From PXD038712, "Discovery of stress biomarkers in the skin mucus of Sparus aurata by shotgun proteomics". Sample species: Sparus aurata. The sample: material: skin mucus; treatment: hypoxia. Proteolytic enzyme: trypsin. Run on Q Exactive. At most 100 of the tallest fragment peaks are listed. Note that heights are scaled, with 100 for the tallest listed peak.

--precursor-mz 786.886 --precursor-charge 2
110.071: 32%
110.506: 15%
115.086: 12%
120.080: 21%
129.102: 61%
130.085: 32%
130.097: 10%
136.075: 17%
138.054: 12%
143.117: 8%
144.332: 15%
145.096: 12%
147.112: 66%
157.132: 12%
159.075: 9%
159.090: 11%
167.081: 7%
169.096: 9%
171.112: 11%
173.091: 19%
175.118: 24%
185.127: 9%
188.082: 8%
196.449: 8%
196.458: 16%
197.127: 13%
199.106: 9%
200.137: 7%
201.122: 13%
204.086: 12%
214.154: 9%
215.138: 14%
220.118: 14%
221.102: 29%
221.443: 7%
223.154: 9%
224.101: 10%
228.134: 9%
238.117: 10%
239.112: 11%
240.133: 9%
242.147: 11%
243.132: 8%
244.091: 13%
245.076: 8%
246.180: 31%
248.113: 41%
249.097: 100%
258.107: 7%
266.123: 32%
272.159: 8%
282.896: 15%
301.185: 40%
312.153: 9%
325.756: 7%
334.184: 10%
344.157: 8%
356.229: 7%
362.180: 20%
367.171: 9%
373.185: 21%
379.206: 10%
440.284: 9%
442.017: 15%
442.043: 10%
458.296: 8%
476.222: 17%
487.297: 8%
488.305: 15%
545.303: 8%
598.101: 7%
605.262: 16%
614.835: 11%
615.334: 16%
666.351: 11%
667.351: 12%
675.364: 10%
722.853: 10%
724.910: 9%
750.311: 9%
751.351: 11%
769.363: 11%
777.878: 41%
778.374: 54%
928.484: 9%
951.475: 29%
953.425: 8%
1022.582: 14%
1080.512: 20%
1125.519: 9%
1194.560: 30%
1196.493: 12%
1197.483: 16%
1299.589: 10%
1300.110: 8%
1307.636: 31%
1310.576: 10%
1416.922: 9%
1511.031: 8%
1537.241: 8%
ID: QHLNEFSNDELVK (prob. 0.99)
Mods: none
Formula: C68H105N19O24
Calculated monoisotopic mass: 1571.7580 Da
Intensity explained: 52%
Backbone bonds with an ion: 9 of 12
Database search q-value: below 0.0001
Protein's organism: Sparus aurata
Ion assignments:
110.071: imm(H)
120.080: imm(F)
129.102: y1-H2O
130.085: y1-NH3
147.112: y1
200.137: int LN-CO
215.138: int EL-CO
228.134: int LN
243.132: int EL
244.091: int NE
245.076: int DE
246.180: y2
248.113: b2-H2O
249.097: b2-NH3
266.123: b2
362.180: b3-NH3
379.206: b3
476.222: b4-NH3
488.305: y4
605.262: b5-NH3
722.853: y12++
751.351: b6-H2O
769.363: b6
777.878: precursor-H2O++
778.374: precursor-NH3++
951.475: y8
1080.512: y9
1194.560: y10
1196.493: b10-H2O
1197.483: b10-NH3
1307.636: y11
1310.576: b11-NH3